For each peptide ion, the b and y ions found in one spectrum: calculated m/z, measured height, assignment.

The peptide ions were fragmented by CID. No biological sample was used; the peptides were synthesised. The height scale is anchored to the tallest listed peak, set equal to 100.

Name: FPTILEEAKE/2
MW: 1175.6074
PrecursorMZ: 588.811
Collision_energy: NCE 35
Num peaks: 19
245.128 27 b2
276.155 19 y2
346.176 14 b3
347.193 35 y3
359.685 4 y6^2
416.227 1 y7^2
459.260 14 b4
466.750 15 y8^2
476.235 23 y4
515.284 100 b9^2
572.344 32 b5
605.278 26 y5
701.387 14 b6
718.362 76 y6
830.429 28 b7
831.446 32 y7
901.467 37 b8
932.494 56 y8
1029.562 29 b9

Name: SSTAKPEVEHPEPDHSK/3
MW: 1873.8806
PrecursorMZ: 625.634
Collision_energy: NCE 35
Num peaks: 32
234.145 6 y2
276.119 4 b3
347.156 8 b4
371.204 32 y3
405.193 24 y7^2
465.232 6 b9^2
473.723 20 y8^2
475.251 8 b5
486.231 6 y4
533.762 98 b10^2
538.244 14 y9^2
572.304 14 b6
582.288 20 b11^2
583.283 56 y5
587.778 20 y10^2
646.810 16 b12^2
652.299 4 y11^2
695.336 8 b13^2
701.346 100 b7
712.326 8 y6
752.849 92 b14^2
764.873 26 y13^2
800.415 30 b8
809.379 70 y7
821.379 44 b15^2
850.916 22 y15^2
864.895 24 b16^2
894.432 2 y16^2
929.457 30 b9
946.438 2 y8
1066.516 16 b10
1075.480 4 y9

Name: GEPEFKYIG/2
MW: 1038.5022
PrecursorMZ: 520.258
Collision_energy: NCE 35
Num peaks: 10
187.071 2 b2
413.167 1 b4
427.226 100 y7^2
482.742 16 b8^2
491.748 7 y8^2
560.235 2 b5
627.350 2 y5
688.330 1 b6
851.393 2 b7
853.445 8 y7

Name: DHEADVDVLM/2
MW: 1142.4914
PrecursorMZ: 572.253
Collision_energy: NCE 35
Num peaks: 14
253.093 2 b2
263.142 23 y2
362.211 1 y3
441.185 25 b8^2
453.173 1 b4
477.238 4 y4
497.727 100 b9^2
514.740 1 y9^2
667.268 7 b6
691.333 3 y6
782.295 8 b7
881.364 82 b8
891.413 1 y8
994.448 39 b9